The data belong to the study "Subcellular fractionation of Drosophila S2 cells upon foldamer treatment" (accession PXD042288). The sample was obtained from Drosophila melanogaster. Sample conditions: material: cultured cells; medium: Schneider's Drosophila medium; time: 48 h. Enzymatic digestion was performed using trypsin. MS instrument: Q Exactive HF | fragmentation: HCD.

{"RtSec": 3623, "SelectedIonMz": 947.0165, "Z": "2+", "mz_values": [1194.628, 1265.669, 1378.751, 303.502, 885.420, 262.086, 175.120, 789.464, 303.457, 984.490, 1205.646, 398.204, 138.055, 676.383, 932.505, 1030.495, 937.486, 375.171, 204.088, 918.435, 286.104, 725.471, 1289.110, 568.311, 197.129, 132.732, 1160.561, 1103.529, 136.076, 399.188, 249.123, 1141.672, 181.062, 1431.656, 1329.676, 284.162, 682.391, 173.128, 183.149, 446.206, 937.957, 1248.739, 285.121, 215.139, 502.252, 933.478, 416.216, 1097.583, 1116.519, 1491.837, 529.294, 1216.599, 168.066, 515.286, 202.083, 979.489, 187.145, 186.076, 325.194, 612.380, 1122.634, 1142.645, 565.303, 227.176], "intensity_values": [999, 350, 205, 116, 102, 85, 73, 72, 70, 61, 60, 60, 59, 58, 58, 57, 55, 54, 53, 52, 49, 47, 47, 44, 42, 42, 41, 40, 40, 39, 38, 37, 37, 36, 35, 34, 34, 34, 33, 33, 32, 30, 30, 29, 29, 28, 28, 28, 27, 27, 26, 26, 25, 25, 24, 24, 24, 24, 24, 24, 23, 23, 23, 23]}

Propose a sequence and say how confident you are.
VNSTLLAPIVGGYNTFAR - 99%

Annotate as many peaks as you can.
136.076 [Y immonium]; 175.120 [y1]; 187.145 [TL-CO internal]; 197.129 [TL-H2O internal]; 202.083 [NS internal]; 215.139 [TL internal]; 227.176 [LL internal]; 249.123 [TF internal]; 416.216 [NSTL internal]; 515.286 [b5]; 885.420 [y8]; 984.490 [y9]; 1097.583 [y10]; 1194.628 [y11]; 1265.669 [y12]; 1378.751 [y13]; 1491.837 [y14]

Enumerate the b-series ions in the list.
b5.

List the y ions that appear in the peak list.
y1, y8, y9, y10, y11, y12, y13 and y14.

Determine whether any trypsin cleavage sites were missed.
Count: 0.